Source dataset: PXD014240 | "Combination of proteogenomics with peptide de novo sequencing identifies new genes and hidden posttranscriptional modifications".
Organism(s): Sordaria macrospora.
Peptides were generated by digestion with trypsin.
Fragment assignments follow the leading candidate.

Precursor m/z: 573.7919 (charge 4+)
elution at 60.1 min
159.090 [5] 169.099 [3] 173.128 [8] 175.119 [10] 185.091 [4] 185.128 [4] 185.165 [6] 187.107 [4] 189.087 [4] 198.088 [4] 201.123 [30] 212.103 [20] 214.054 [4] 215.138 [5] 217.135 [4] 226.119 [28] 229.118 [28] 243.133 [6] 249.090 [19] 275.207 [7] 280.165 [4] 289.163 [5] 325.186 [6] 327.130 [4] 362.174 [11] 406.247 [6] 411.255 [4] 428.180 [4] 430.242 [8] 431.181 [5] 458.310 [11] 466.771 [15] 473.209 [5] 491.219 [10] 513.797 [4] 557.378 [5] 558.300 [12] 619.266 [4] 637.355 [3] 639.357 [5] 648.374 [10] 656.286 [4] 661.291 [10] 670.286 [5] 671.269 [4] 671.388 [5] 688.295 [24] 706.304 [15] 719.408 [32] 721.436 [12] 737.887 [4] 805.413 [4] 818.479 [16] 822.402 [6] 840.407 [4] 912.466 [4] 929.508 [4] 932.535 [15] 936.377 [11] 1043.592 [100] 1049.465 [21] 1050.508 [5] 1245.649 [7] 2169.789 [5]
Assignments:
y2 +KK	275.21
y3 +M	406.25
y5 +EI	648.37
y6 +A	719.41
y7 +V	818.48
y9 +PQ	1043.59
y11 +SD	1245.65
b2 +TM[Oxidation]	249.09
b3 +L	362.17
b4 +E	491.22
b6 +QS	706.30
y8-NH3	929.51
b2-CH4SO	185.09
b4-H2O	473.21
b6-H2O	688.30
internal SL-CO	173.13
internal SL	201.12
internal LE-CO	215.14
internal PQ	226.12
internal VE	229.12
internal LE	243.13
internal PQV	325.19
internal SDPQ	428.18
Interpretation: TM[Oxidation]LEQSLVESDPQVAEIMKK
Confidence in the match: 0.99
PTMs: oxidation on M2; Intensity explained: 58%; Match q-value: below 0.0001; Organism: Sordaria macrospora; Measured neutral mass: 2291.138 Da; Order not fixed by the main ion series: T1-M2, Q5-S6, L7-E9, S10-D11, P12-Q13, E16-I17